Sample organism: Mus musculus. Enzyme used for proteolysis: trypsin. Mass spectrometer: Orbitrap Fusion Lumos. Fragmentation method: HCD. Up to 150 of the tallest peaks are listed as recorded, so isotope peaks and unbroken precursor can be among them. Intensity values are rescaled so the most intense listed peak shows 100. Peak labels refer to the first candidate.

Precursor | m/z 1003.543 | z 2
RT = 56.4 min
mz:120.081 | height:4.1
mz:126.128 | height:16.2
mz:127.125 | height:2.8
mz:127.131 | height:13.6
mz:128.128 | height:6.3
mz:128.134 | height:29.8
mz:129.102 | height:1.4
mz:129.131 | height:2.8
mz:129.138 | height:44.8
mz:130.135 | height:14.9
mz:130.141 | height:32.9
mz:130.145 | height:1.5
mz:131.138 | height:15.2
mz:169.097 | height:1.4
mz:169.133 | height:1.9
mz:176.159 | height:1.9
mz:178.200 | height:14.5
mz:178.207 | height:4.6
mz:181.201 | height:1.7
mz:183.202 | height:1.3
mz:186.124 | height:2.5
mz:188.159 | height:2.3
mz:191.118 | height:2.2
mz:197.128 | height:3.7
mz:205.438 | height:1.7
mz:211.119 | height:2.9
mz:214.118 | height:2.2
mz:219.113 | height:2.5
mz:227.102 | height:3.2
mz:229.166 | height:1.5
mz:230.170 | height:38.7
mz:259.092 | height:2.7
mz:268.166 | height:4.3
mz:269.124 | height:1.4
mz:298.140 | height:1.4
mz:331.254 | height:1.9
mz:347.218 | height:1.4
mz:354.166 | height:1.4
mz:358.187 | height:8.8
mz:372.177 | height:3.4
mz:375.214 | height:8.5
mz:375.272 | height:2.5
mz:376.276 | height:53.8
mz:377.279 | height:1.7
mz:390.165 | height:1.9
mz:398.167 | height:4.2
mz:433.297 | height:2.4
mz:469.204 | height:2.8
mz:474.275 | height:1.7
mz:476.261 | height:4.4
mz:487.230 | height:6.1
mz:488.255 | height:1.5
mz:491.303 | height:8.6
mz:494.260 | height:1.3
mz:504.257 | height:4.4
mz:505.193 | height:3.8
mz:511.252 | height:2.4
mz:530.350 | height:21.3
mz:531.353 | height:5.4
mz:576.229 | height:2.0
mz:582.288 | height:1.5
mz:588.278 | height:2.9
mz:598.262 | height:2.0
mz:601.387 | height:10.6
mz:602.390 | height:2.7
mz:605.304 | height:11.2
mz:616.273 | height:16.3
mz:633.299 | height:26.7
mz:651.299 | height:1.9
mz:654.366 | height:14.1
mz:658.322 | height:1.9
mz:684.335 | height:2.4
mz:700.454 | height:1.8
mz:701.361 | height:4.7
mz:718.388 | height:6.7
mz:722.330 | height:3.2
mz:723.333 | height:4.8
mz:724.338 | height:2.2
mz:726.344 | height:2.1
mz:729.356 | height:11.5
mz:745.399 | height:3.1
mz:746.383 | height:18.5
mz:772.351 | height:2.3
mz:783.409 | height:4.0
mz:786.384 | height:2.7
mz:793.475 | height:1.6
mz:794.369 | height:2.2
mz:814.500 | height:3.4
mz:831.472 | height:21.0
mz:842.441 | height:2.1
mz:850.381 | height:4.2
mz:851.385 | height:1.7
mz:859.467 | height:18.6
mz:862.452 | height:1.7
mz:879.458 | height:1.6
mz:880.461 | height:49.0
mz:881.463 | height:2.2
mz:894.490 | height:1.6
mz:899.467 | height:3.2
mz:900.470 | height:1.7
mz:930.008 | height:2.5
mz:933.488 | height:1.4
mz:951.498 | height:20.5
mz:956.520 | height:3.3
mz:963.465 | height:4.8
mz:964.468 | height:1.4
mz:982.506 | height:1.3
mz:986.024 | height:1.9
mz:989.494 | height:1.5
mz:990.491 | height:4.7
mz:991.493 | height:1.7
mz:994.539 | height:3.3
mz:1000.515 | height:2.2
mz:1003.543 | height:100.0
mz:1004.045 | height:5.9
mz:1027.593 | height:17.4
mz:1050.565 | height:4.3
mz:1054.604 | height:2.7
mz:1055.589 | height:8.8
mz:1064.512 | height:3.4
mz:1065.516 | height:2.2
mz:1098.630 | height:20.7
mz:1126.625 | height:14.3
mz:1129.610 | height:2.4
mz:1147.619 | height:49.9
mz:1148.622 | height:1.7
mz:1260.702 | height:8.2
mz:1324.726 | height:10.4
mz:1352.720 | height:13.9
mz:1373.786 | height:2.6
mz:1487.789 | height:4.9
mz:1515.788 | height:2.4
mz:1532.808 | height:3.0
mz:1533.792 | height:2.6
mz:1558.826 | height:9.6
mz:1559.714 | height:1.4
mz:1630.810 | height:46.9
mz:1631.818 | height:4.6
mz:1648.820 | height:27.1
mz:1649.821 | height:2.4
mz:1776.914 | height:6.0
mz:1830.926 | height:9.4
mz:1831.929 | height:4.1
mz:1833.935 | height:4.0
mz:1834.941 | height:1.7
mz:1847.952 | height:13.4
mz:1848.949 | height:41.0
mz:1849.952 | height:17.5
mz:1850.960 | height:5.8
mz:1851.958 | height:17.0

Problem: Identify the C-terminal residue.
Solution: K, that is, lysine.

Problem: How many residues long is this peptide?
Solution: It contains 15 residues.

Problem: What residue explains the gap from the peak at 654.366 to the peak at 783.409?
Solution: The observed gap, 129.043, agrees with the residue mass of glutamate (E), 129.043.

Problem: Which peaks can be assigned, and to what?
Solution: 376.276 y1, 491.303 y2, 654.366 y3, 783.409 y4, 880.461 y5, 951.498 y6, 1050.565 y7, 1147.619 y8, 1260.702 y9, 1373.786 y10, 894.490 y13(2+), 930.008 y14(2+), 219.113 b2, 375.214 b3, 504.257 b4, 633.299 b5, 746.383 b6, 859.467 b7, 956.520 b8, 1055.589 b9, 1126.625 b10, 1352.720 b12, 1515.788 b13, 1630.810 b14, 474.275 y2-17, 862.452 y5-18, 933.488 y6-18, 1129.610 y8-18, 358.187 b3-17, 487.230 b4-17, 616.273 b5-17, 729.356 b6-17, 842.441 b7-17, 191.118 a2, 347.218 a3, 476.261 a4, 605.304 a5, 718.388 a6, 831.472 a7, 1027.593 a9, 1098.630 a10, 1324.726 a12, 1487.789 a13, 994.539 p-18(2+), 1003.543 p(2+), 169.097 int AP, 169.133 int PV-28, 197.128 int PV, 227.102 int PE, 259.092 int EE, 268.166 int PVA, 298.140 int APE, 354.166 int EEI-18, 372.177 int EEI, 390.165 int PEY, 494.260 int PVAPE, 505.193 int PEYD, 120.081 immonium F, 230.170 whole tag, 126.128 tag reporter, 127.125 tag reporter, 127.131 tag reporter, 128.128 tag reporter, 128.134 tag reporter, 129.131 tag reporter, 129.138 tag reporter, 130.135 tag reporter, 130.141 tag reporter, 130.145 tag reporter, 131.138 tag reporter, 377.279 y1 isotope, 881.463 y5 isotope, 1004.045 p(2+) isotope, 1148.622 y8 isotope, 1631.818 b14 isotope

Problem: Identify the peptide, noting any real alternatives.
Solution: {"FAREEIIPVAPEYDK[+229.1629]": 0.99}

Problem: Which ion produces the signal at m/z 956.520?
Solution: At m/z 956.520 the ion is b8, which denotes the first 8 residues (FAREEIIP), charge 1+.

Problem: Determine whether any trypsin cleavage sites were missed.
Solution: 1, on the C-terminal side of R3.

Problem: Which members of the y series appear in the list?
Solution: y1, y2, y3, y4, y5, y6, y7, y8, y9, y10, y13 and y14.

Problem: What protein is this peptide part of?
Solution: Medium-chain specific acyl-CoA dehydrogenase, mitochondrial (Acadm, P45952), residues 55 to 69.